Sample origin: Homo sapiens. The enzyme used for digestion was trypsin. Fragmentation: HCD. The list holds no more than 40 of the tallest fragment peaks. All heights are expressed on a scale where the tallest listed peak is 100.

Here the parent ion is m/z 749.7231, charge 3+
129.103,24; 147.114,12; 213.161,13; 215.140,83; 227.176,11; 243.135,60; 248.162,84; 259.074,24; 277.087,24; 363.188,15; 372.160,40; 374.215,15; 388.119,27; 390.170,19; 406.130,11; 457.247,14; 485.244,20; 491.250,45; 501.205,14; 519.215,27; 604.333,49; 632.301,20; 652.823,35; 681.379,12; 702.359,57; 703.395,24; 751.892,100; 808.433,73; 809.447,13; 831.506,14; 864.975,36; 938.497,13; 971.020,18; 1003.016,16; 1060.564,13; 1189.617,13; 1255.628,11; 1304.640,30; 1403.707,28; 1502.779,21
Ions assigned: 147.114 [y1], 248.162 [y2], 363.188 [y3], 491.250 [y5], 604.333 [y6], 703.395 [y7], 831.506 [y8], 1060.564 [y10], 1189.617 [y11], 1304.640 [y12], 652.823 [y12^2], 1403.707 [y13], 702.359 [y13^2], 1502.779 [y14], 751.892 [y14^2], 808.433 [y15^2], 864.975 [y16^2], 938.497 [y17^2], 1003.016 [y18^2], 243.135 [b2], 519.215 [b4], 632.301 [b5], 129.103 [y1-18], 971.020 [y18-64^2], 501.205 [b4-18], 215.140 [a2], 213.161 [internal IV], 227.176 [internal LI], 259.074 [internal EM(+15.99)-18], 277.087 [internal EM(+15.99)], 372.160 [internal EM(+15.99)L-18], 374.215 [internal M(+15.99)LI], 388.119 [internal EEM(+15.99)-18], 390.170 [internal EM(+15.99)L], 406.130 [internal EEM(+15.99)]
Proposed peptides:
* LEEM(+15.99)LIVVDENDKVIGADTK | 0.99
Molecular formula: C96H163N23O36S; Monoisotopic mass: 2246.1352 Da; Protein: Isopentenyl-diphosphate delta-isomerase 2 (IDI2, Q9BXS1); Organism: Homo sapiens; Residues whose order the peaks leave open: L1-E2, N11-D12, G16-A17